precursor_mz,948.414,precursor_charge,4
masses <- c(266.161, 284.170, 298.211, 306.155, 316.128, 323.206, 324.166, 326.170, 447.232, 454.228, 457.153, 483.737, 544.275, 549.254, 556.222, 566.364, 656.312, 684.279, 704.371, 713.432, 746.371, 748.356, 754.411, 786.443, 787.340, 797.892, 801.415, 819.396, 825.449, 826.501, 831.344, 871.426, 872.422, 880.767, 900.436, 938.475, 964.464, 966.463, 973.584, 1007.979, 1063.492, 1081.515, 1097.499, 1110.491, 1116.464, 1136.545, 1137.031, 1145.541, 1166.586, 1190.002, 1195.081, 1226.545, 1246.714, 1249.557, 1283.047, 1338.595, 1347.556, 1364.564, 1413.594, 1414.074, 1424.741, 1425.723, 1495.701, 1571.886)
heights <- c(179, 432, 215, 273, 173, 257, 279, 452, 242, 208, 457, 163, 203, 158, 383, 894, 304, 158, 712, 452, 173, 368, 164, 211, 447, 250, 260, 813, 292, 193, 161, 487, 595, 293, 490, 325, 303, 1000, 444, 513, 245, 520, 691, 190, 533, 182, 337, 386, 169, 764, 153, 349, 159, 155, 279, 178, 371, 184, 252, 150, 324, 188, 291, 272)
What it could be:
  SVHGFQMLYADC(cam)YMNREEFWEMFDGSLYHK	almost certain
Mods: carbamidomethylation on C12
Theoretical neutral mass: 3789.6149 Da
Bonds covered: 15 of 29
Protein match: Delta(24)-sterol reductase (DHCR24, Q15392)
Order not shown by the fragments: S1-H3, G4-Q6, A10-D11, C12-E18, G25-L27, H29-K30
Interpreted peaks: y2-H2O at 266.161 | y2 at 284.170 | b3-H2O at 306.155 | internal WE at 316.128 | b3 at 324.166 | y3 at 447.232 | y8++ at 483.737 | y9++ at 549.254 | b6 at 656.312 | y6 at 704.371 | b7 at 787.340 | y7 at 819.396 | b8 at 900.436 | y8 at 966.463 | b9 at 1063.492 | y9 at 1097.499 | b18++ at 1116.464 | b19++ at 1190.002 | y10 at 1226.545 | b11 at 1249.557 | b20++ at 1283.047 | b21++ at 1347.556 | y21++ at 1364.564

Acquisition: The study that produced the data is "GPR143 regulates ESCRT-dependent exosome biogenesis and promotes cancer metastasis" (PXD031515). The sample analysed here came from Homo sapiens. Instrument for these spectra: Q Exactive.